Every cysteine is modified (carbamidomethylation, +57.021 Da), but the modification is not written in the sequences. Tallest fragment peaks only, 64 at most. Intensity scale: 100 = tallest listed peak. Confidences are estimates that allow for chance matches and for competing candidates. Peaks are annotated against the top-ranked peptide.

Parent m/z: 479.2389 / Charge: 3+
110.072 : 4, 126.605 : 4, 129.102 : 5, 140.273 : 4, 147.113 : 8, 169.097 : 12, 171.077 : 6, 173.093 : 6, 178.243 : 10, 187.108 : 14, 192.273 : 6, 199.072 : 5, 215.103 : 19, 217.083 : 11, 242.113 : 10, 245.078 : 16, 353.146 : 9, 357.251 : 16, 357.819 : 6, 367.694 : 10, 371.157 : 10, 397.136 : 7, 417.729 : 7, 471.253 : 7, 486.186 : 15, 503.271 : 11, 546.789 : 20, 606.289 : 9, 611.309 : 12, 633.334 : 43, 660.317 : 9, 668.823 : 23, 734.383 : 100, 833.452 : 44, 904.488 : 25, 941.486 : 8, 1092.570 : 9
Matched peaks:
y1 +K	147.113
y5	633.334
y6 +T	734.383
y6^2	367.694
y7 +V	833.452
y8 +A	904.488
y9^2 +T	503.271
y10 +S	1092.570
y10^2	546.789
y11^2 +E	611.309
y12^2 +D	668.823
b2 +VD	215.103
y1-18	129.102
a2	187.108
int. TA	173.093
int. ES-18	199.072
int. ES	217.083
int. DE	245.078
Putative IDs:
#1 VDESTAVTSENRK (near certain)
Calculated mass: 1434.6951 Da | Share of listed intensity explained: 71% | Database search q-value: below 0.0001 | Taxon: Caenorhabditis elegans | Precursor neutral mass: 1434.695 Da | Residues whose order the peaks leave open: S9-R12

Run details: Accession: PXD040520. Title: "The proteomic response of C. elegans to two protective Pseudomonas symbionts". Source organism: Caenorhabditis elegans. The sample: material: whole body; genotype: wild type; treatment: Escherichia coli OP50 (control); time: 12 h post L4 (young adult); medium: peptone-free medium plates. enzyme=trypsin. Instrument and fragmentation method: Orbitrap Fusion Lumos, HCD.